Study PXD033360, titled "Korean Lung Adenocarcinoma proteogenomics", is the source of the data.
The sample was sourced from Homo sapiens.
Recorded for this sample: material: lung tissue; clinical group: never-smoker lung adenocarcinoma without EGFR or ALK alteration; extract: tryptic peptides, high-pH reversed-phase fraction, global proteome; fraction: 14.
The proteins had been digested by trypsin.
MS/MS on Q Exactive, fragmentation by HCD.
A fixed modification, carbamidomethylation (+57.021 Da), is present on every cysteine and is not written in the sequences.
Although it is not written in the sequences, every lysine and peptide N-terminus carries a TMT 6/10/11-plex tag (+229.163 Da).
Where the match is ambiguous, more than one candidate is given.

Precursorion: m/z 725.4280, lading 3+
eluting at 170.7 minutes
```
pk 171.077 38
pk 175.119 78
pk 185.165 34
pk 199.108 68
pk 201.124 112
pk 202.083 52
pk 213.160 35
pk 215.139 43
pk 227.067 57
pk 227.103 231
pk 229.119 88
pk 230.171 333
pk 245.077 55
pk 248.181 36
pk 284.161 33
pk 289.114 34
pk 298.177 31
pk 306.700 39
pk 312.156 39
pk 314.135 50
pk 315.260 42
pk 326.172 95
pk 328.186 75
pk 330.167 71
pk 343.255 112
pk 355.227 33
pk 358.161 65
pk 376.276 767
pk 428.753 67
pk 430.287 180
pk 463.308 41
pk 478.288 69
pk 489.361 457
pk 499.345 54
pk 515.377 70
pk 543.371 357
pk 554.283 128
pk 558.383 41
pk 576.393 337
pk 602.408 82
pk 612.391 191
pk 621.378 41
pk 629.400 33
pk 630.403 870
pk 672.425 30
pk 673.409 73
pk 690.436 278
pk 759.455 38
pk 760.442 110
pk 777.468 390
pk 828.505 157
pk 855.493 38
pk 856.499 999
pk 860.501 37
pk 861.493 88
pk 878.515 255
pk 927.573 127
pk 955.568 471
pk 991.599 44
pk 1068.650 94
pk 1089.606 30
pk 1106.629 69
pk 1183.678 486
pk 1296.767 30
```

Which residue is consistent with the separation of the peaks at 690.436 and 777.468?
The peaks are 87.032 apart, matching serine (S) with residue mass 87.032.

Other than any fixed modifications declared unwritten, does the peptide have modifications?
Negative.

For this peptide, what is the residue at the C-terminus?
That is lysine (K).

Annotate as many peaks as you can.
376.276 = y1; 489.361 = y2; 576.393 = y3; 690.436 = y4; 777.468 = y5; 878.515 = y6; 991.599 = y7; 1106.629 = y8; 343.255 = b1; 430.287 = b2; 543.371 = b3; 630.403 = b4; 856.499 = b6; 955.568 = b7; 1068.650 = b8; 1183.678 = b9; 1296.767 = b10; 558.383 = y3-H2O; 672.425 = y4-H2O; 673.409 = y4-NH3; 759.455 = y5-H2O; 760.442 = y5-NH3; 860.501 = y6-H2O; 861.493 = y6-NH3; 1089.606 = y8-NH3; 612.391 = b4-H2O; 315.260 = a1; 515.377 = a3; 602.408 = a4; 828.505 = a6; 927.573 = a7; 185.165 = internal VL-CO; 199.108 = internal PE-CO; 201.124 = internal SL; 202.083 = internal SN; 213.160 = internal VL; 215.139 = internal LT; 227.103 = internal PE; 229.119 = internal EV; 289.114 = internal SNS; 298.177 = internal LSP; 312.156 = internal DLT-H2O; 314.135 = internal SPE; 326.172 = internal PEV; 328.186 = internal VLD; 330.167 = internal DLT; 554.283 = internal PEVLD; 230.171 = cleaved tag

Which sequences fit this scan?
LSLSPEVLDLTSNSLK
Posterior probability: 0.99

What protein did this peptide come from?
Laminin subunit alpha-3 (LAMA3, Q16787), residues 2904 to 2919.

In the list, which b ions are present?
b1, b2, b3, b4, b6, b7, b8, b9 and b10.